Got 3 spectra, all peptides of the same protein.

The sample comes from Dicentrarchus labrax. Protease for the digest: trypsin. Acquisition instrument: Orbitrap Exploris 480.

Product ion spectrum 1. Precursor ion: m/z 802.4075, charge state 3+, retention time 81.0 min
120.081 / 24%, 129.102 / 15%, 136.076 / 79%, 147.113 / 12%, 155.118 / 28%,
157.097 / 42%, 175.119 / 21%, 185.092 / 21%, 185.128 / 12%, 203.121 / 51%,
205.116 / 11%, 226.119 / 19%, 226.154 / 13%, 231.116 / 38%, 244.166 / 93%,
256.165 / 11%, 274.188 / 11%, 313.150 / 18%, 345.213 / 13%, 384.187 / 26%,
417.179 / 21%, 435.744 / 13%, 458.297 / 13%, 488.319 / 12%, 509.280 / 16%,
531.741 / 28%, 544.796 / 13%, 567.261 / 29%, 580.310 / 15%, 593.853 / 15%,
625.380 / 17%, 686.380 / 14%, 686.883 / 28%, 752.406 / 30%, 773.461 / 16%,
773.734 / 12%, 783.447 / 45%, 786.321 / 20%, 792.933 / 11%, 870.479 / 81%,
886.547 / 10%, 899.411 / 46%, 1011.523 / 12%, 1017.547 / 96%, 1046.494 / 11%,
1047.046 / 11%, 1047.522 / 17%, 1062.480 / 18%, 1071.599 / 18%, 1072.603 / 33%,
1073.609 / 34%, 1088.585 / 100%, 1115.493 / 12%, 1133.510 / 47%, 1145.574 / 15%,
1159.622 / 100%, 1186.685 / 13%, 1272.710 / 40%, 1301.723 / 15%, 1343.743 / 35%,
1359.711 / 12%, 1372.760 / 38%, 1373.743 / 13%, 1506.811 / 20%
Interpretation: SPQAGSEELYALAAFSGTHTIVR
Confidence: 98%
Interpreted peaks:
175.119 → y1
274.188 → y2
488.319 → y4
625.380 → y5
783.447 → y7
870.479 → y8
435.744 → y8 2+
1017.547 → y9
509.280 → y9 2+
1088.585 → y10
544.796 → y10 2+
1159.622 → y11
580.310 → y11 2+
1272.710 → y12
1343.743 → y13
1506.811 → y14
1011.523 → y19 2+
1047.046 → y20 2+
185.092 → b2
313.150 → b3
384.187 → b4
786.321 → b8
899.411 → b9
1062.480 → b10
1133.510 → b11
1115.493 → b11-H2O
157.097 → a2
185.128 → internal AL
226.119 → internal PQ
256.165 → internal ALA
120.081 → Imm-F
136.076 → Imm-Y

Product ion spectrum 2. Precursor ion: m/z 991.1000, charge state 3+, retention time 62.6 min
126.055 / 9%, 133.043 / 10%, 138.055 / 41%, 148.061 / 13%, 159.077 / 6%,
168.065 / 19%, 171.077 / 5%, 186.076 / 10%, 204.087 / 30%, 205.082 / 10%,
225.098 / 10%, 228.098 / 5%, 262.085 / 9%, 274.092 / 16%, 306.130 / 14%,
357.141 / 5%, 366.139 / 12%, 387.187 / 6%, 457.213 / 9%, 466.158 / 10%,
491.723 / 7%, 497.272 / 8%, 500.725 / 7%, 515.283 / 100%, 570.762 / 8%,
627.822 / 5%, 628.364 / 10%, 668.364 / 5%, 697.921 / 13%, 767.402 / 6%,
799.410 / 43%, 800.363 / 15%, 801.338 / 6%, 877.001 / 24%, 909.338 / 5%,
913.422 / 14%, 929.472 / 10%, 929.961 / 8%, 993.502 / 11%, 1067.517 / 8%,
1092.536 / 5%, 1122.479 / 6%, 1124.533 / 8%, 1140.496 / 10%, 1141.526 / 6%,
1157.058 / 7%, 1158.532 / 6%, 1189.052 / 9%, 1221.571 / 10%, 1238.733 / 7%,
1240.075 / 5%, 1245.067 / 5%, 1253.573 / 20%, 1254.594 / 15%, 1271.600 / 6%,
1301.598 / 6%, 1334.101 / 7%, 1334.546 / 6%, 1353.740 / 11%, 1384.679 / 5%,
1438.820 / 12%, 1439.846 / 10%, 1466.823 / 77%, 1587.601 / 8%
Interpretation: HSNM[+15.9949]SGGLISASLLGRPYQM[+15.9949]DEEC[+57.0215]TGE
Confidence: 99%
Interpreted peaks:
148.061 → y1
205.082 → y2
306.130 → y3
466.158 → y4
1587.601 → y13
225.098 → b2
913.422 → b9
457.213 → b9 2+
500.725 → b10 2+
1158.532 → b12
1271.600 → b13
1384.679 → b14
799.410 → b16 2+
929.472 → b18 2+
993.502 → b19 2+
1124.533 → b21 2+
1189.052 → b22 2+
1253.573 → b23 2+
491.723 → b10-H2O 2+
1140.496 → b12-H2O
570.762 → b12-H2O 2+
1254.594 → b13-NH3
1245.067 → b23-NH3 2+
133.043 → Imm-C(cam)

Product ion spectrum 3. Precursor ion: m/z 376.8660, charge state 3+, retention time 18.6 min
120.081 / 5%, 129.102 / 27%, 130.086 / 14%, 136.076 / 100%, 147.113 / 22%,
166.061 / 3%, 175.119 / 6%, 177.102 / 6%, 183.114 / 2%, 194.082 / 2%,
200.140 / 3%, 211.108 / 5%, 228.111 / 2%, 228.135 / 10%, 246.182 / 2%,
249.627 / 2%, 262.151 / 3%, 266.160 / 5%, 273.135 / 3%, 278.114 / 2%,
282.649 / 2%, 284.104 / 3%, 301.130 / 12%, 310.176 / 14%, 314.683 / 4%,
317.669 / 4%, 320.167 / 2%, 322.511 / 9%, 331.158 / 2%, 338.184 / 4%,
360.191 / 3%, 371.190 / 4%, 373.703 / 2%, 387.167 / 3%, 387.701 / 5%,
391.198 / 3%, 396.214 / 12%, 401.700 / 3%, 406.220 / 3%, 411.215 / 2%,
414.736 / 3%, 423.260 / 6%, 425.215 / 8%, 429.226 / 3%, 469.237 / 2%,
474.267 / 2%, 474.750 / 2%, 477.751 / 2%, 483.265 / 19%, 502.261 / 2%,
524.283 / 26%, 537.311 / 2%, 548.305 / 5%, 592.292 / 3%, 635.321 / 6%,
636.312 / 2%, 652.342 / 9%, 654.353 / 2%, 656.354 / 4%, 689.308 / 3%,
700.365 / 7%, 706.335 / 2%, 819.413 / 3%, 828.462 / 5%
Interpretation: YHKYNLYK
Confidence: 99%
Interpreted peaks:
147.113 → y1
310.176 → y2
423.260 → y3
537.311 → y4
700.365 → y5
828.462 → y6
414.736 → y6 2+
483.265 → y7 2+
322.511 → y7 3+
301.130 → b2
429.226 → b3
592.292 → b4
706.335 → b5
819.413 → b6
129.102 → y1-H2O
130.086 → y1-NH3
406.220 → y6-NH3 2+
474.750 → y7-NH3 2+
411.215 → b3-H2O
689.308 → b5-NH3
401.700 → b6-NH3 2+
273.135 → a2
371.190 → precursor-NH3 3+
200.140 → internal NL-CO
228.135 → internal NL
266.160 → internal HK
278.114 → internal YN
391.198 → internal YNL
136.076 → Imm-Y

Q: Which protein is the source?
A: Biotinidase (A0A8C4ELY3).

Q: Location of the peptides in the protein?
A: YHKYNLYK (202-209), SPQAGSEELYALAAFSGTHTIVR (416-438), HSNMSGGLISASLLGRPYQMDEECTGE (511-537).

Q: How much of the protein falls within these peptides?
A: Coverage: 58 of 537 residues, 11%.